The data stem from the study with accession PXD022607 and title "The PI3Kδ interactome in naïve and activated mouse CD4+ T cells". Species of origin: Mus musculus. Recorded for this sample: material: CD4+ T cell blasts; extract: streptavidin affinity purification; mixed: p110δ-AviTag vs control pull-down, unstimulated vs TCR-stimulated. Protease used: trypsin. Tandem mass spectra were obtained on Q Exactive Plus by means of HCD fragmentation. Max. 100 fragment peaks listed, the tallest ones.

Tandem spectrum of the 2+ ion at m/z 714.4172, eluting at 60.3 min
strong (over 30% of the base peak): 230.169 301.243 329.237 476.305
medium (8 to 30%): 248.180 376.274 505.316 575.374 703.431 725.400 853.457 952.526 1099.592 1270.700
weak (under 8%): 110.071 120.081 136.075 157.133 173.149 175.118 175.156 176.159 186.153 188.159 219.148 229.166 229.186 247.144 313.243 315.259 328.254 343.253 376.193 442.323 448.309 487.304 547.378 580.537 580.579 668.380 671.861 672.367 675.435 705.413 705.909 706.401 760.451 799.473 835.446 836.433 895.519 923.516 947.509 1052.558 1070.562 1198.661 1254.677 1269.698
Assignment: [+229.1629]-VFVQGYEK[+229.1629] 99%
Formula: C62[13C]8H108N12[15N]2O17; Precursor error: -1.9 ppm; Matched intensity: 79%; Bonds covered: 7 of 7; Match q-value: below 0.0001; From protein: Tyrosine--tRNA ligase, cytoplasmic (Yars1, Q91WQ3); Organism: Mus musculus; Precursor neutral mass: 1426.820 Da
Explained peaks:
m/z 230.169: intact tag
m/z 329.237: b1
m/z 476.305: b2
m/z 301.243: a1
m/z 376.274: y1
m/z 725.400: y4
m/z 575.374: b3
m/z 1099.592: y7
m/z 853.457: y5
m/z 505.316: y2
m/z 703.431: b4
m/z 952.526: y6
m/z 836.433: y5-NH3
m/z 547.378: a3
m/z 760.451: b5
m/z 668.380: y3
m/z 448.309: a2
m/z 1052.558: b7
m/z 120.081: F immonium
m/z 923.516: b6
m/z 835.446: y5-H2O
m/z 705.909: p-NH3^2+
m/z 219.148: internal-FV-CO
m/z 136.075: Y immonium
m/z 895.519: a6
m/z 247.144: internal-FV
m/z 705.413: p-H2O^2+
m/z 487.304: y2-H2O
m/z 675.435: a4